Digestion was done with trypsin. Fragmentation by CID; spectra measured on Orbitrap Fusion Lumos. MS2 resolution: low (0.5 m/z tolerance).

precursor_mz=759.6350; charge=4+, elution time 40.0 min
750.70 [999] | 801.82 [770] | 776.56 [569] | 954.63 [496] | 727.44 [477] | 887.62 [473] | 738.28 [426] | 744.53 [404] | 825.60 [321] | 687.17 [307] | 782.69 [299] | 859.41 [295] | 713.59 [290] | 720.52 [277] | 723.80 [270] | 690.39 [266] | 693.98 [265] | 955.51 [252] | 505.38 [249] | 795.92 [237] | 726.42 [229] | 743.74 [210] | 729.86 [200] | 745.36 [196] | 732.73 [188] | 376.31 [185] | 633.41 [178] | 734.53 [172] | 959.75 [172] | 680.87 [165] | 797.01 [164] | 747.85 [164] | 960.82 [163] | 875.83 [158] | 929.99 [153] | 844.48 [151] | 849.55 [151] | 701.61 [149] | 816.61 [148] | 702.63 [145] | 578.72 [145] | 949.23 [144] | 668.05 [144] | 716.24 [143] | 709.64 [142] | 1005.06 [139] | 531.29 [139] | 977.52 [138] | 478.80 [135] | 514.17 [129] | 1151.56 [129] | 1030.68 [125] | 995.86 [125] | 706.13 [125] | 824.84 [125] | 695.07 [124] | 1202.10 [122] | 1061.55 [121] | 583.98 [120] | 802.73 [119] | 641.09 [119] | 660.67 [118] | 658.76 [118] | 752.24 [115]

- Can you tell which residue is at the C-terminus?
  Residue: lysine (K).

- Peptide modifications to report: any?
  Yes, it carries a TMT 6/10/11-plex tag on the N-terminus, a TMT 6/10/11-plex tag on K14 and a TMT 6/10/11-plex tag on K20.

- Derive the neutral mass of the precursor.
  3034.511 Da, i.e. (m/z − 1.00728) × 4.

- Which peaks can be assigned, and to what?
  y1+: 376.31
y2+: 505.38
y3+: 633.41
y4+: 734.53
y5+: 849.55
y6+: 977.52
y7++: 668.05
y10++: 825.60
y13++: 1005.06
b5+: 859.41
b10++: 693.98
b16++: 1151.56
b4-H2O+: 727.44

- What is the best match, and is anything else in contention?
  (+229.16)-QEEENPAEETGEEK(+229.16)QDTQEK(+229.16)
How sure: secure

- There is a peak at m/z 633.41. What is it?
  The ion y3+ gives the peak at m/z 633.41; it corresponds to the last 3 residues (QEK), charge 1+.

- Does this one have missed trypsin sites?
  No cut occurred after K14, so the count is 1.